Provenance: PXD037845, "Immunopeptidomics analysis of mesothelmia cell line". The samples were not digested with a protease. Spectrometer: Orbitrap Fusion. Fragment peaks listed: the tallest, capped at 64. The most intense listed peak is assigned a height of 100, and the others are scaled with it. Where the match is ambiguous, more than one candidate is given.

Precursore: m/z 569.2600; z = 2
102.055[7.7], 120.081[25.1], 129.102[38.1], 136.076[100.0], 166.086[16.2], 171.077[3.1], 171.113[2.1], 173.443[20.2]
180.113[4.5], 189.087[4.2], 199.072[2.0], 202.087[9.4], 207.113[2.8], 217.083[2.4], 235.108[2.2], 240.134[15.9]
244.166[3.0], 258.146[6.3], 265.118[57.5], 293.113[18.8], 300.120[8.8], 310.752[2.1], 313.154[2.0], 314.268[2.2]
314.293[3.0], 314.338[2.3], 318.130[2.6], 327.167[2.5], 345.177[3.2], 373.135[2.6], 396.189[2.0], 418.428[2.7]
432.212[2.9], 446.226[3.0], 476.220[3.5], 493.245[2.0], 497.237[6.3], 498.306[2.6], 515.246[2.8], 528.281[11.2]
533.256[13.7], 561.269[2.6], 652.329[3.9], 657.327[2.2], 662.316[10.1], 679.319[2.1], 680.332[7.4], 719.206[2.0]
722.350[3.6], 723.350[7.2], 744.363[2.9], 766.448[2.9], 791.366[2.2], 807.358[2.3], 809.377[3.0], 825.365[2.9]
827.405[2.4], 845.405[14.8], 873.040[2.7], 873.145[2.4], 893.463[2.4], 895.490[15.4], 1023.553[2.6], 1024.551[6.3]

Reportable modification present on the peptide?
No, nothing to report.

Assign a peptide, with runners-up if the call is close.
YETSEKSFF 0.99

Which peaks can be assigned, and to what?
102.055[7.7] [imm(E)], 120.081[25.1] [imm(F)], 129.102[38.1] [unknown], 136.076[100.0] [imm(Y)], 166.086[16.2] [y1], 171.077[3.1] [int. TS-H2O], 171.113[2.1] [unknown], 173.443[20.2] [unknown]
180.113[4.5] [unknown], 189.087[4.2] [int. TS], 199.072[2.0] [int. SE-H2O], 202.087[9.4] [unknown], 207.113[2.8] [int. SF-CO], 217.083[2.4] [int. SE], 235.108[2.2] [int. SF], 240.134[15.9] [int. EK-H2O]
244.166[3.0] [unknown], 258.146[6.3] [int. EK], 265.118[57.5] [a2], 293.113[18.8] [b2], 300.120[8.8] [int. ETS-H2O], 310.752[2.1] [unknown], 313.154[2.0] [y2], 314.268[2.2] [unknown]
314.293[3.0] [unknown], 314.338[2.3] [unknown], 318.130[2.6] [int. ETS], 327.167[2.5] [int. SEK-H2O], 345.177[3.2] [int. SEK], 373.135[2.6] [unknown], 396.189[2.0] [unknown], 418.428[2.7] [unknown]
432.212[2.9] [int. SEKS], 446.226[3.0] [int. TSEK], 476.220[3.5] [unknown], 493.245[2.0] [unknown], 497.237[6.3] [unknown], 498.306[2.6] [unknown], 515.246[2.8] [unknown], 528.281[11.2] [y4]
533.256[13.7] [unknown], 561.269[2.6] [unknown], 652.329[3.9] [unknown], 657.327[2.2] [y5], 662.316[10.1] [unknown], 679.319[2.1] [unknown], 680.332[7.4] [unknown], 719.206[2.0] [unknown]
722.350[3.6] [unknown], 723.350[7.2] [unknown], 744.363[2.9] [y6], 766.448[2.9] [unknown], 791.366[2.2] [unknown], 807.358[2.3] [b7-H2O], 809.377[3.0] [unknown], 825.365[2.9] [b7]
827.405[2.4] [unknown], 845.405[14.8] [y7], 873.040[2.7] [unknown], 873.145[2.4] [unknown], 893.463[2.4] [unknown], 895.490[15.4] [unknown], 1023.553[2.6] [unknown], 1024.551[6.3] [unknown]

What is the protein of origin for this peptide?
CDK5 regulatory subunit-associated protein 2 (CDK5RAP2, Q96SN8), residues 1362 to 1370.

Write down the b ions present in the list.
b2 and b7.